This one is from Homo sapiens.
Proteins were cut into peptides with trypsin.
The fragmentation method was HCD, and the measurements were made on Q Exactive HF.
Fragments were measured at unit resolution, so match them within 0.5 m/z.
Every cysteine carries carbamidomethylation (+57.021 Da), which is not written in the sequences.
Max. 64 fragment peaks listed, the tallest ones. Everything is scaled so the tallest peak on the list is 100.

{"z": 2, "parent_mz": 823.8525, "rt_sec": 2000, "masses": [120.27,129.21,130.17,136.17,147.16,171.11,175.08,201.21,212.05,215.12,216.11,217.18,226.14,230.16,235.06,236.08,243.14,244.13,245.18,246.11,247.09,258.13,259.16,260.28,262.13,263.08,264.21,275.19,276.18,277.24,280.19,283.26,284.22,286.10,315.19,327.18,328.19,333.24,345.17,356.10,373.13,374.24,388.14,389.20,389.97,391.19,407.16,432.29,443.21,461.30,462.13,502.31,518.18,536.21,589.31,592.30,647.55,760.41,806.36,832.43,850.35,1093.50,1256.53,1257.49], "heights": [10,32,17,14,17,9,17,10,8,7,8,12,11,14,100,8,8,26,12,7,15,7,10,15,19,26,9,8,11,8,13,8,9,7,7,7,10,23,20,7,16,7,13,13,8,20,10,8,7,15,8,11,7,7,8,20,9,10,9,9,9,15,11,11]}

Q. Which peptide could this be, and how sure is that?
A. DFQYNEEEMKADK
Estimated probability: 99%

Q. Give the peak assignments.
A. a2+ (235.06), y1-H2O+ (129.21), b2+ (263.08), y2-H2O+ (244.13), y3+ (333.24), y5+ (592.30), b3+ (391.19), y2+ (262.13), y1+ (147.16), b3-H2O+ (373.13), y4+ (461.30), y9+ (1093.50), immonium Y (136.17), y10+ (1256.53), y10+ iso1 (1257.49), y7-H2O+ (832.43), y7+ (850.35), y3-H2O+ (315.19), b4-H2O+ (536.21), y4-H2O+ (443.21)

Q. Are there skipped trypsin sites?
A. Yes: after K10 (1 in all).

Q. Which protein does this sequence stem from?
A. V-type proton ATPase subunit C 1 (ATP6V1C1, P21283), residues 250 to 262.

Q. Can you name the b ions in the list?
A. b2 and b3.